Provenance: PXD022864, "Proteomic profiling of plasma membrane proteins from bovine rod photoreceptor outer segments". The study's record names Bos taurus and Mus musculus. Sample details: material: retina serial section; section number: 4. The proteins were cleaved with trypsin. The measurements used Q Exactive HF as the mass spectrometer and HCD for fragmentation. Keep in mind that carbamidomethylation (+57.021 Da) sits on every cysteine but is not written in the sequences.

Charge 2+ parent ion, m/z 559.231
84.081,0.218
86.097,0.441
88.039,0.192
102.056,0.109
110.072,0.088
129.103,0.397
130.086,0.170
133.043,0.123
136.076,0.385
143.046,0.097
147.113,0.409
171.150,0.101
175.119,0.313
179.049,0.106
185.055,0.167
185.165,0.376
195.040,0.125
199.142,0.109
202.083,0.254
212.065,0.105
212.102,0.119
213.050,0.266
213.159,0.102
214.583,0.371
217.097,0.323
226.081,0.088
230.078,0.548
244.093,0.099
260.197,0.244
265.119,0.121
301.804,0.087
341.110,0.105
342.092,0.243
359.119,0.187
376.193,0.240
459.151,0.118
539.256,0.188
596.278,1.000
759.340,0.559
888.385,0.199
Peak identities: y1 +R 175.12, y3 +SN 376.19, y4 +Y 539.26, y5 +G 596.28, y6 +Y 759.34, y7 +E 888.39, b2 +DN 230.08, b3 +E 359.12, b2-H2O 212.07, b2-NH3 213.05, b3-H2O 341.11, b3-NH3 342.09, a1 88.04, a2 202.08, int. NE-H2O 226.08, int. NE 244.09, imm(E) 102.06, imm(Y) 136.08
What it could be:
1. DNEYGYSNR (99%)
Modified residues: none; Elemental formula: C46H64N14O19; Monoisotopic mass: 1116.4472 Da; Share of listed intensity explained: 54%; Bonds covered: 6 of 8; Precursor neutral mass: 1116.447 Da; Specificity: one end was not made by the enzyme; Order not shown by the fragments: D1-N2, S7-N8